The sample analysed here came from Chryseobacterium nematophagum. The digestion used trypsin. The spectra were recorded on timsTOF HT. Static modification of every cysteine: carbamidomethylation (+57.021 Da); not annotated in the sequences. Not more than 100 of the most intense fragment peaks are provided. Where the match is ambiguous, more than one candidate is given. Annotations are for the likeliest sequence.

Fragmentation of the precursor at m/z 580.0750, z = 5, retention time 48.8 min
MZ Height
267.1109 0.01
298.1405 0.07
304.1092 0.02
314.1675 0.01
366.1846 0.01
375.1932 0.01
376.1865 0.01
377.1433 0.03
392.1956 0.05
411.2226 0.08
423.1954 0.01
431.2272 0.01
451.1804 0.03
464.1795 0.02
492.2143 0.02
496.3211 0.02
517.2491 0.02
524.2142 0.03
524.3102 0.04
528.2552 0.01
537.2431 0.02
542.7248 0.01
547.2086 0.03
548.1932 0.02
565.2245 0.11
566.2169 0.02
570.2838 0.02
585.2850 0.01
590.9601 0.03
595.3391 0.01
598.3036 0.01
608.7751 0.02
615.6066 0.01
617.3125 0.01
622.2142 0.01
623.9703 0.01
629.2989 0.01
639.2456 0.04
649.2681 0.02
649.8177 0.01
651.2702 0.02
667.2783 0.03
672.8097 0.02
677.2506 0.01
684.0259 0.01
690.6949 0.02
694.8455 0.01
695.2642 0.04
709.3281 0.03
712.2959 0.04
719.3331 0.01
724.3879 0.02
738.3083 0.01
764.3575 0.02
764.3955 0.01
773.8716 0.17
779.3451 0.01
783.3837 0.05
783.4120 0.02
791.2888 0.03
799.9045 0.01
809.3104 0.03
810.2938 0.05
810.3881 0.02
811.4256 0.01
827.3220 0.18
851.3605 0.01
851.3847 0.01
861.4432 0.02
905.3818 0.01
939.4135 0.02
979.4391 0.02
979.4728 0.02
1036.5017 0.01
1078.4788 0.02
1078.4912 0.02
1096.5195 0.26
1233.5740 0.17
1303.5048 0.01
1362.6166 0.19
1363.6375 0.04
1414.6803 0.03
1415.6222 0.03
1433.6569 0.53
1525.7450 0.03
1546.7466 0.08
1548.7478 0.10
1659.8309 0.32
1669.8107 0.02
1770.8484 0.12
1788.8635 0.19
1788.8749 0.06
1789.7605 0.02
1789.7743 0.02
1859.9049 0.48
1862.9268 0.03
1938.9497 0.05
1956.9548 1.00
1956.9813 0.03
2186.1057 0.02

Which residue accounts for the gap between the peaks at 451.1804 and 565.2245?
The gap comes to 114.0441. The residue that fits is asparagine (N), residue mass 114.0429.

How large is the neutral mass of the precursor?
Subtract 1.00728 from the m/z and multiply the result by 5: 2895.339 Da.

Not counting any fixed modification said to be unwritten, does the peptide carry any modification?
No, none to report.

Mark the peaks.
267.1109: int(EH)
298.1405: int(PAE)
304.1092: b3
375.1932: y3
376.1865: int(FDL)
377.1433: int(DFN)
392.1956: y6^2+
411.2226: int(LPAE)
451.1804: b4
464.1795: int(SDFN)
524.2142: int(DFNF)
524.3102: int(PAELL)
547.2086: b5-H2O
548.1932: b5-NH3
565.2245: b5
608.7751: y10-NH3^2+
629.2989: y5-NH3
672.8097: y11-H2O^2+
690.6949: y18^3+
695.2642: b6-NH3
712.2959: b6
773.8716: y13^2+
783.3837: y6
809.3104: b7-H2O
810.2938: b7-NH3
827.3220: b7
1078.4912: y9-H2O
1096.5195: y9
1233.5740: y10
1362.6166: y11
1415.6222: y12-H2O
1433.6569: y12
1546.7466: y13
1659.8309: y14
1770.8484: y15-H2O
1788.8635: y15
1859.9049: y16
1938.9497: y17-H2O
1956.9548: y17

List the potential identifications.
TSDFNFDLPAELLAEHPSEHRDEAR
Certainty: secure, 99%